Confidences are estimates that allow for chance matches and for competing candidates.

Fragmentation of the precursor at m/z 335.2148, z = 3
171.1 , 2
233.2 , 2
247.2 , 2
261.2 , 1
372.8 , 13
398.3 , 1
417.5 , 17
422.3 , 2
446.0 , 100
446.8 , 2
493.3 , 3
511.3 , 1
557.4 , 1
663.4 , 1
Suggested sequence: IGGIGLAFKK
Estimated confidence: confident
PTMs: none
Precursor mass error: -0.0 ppm
Matched intensity: 86%
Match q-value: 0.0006
Protein: Type II NADH:quinone oxidoreductase (SAV0941, Q99VE0)
Observed mass: 1002.623 Da
Stretches of unproven order: G3-I4, F8-K10
Marked peaks: {"b2": 171.1, "b5": 398.3, "y8++": 417.5, "y3": 422.3, "y9++": 446.0, "y4": 493.3, "b6": 511.3, "y6": 663.4}

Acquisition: Organism(s): Staphylococcus aureus subsp. aureus str. Newman. Conditions of this sample: strain: Newman; material: cells; medium: chemically defined medium without methionine; treatment: methionine addition after methionine deprivation; dose: 10 mM methionine. The proteins were cleaved with trypsin. Fragment m/z values are accurate only to about 0.5.